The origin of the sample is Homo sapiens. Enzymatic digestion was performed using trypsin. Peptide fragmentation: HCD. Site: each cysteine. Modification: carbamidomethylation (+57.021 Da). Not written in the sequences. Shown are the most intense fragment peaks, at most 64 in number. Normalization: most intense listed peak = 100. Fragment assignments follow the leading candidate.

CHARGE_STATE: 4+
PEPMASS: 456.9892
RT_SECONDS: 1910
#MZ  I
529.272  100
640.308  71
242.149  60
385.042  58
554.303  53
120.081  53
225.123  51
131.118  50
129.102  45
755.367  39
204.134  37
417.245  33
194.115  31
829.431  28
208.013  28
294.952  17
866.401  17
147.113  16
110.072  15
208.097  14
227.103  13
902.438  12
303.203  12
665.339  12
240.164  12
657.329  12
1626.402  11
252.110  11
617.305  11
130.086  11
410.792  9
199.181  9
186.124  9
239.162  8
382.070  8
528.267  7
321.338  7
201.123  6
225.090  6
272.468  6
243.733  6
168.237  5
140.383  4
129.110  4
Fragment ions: 110.072 [Imm-H]; 120.081 [Imm-F]; 129.102 [y1-H2O]; 130.086 [y1-NH3]; 147.113 [y1]; 186.124 [y2-H2O]; 201.123 [internal SL]; 204.134 [y2]; 225.123 [b2-NH3]; 227.103 [internal PE]; 242.149 [b2]; 252.110 [internal HN]; 303.203 [y3]; 417.245 [y4]; 528.267 [y9++]; 554.303 [y5]; 665.339 [y6-NH3]; 829.431 [y7]
Candidates, best first:
#1 IQGSLRDPEFQHNVGK | almost certain
Modifications: none
Intensity explained: 46%
Order not shown by the fragments: I1-Q2, G3-D7, P8-E9, F10-Q11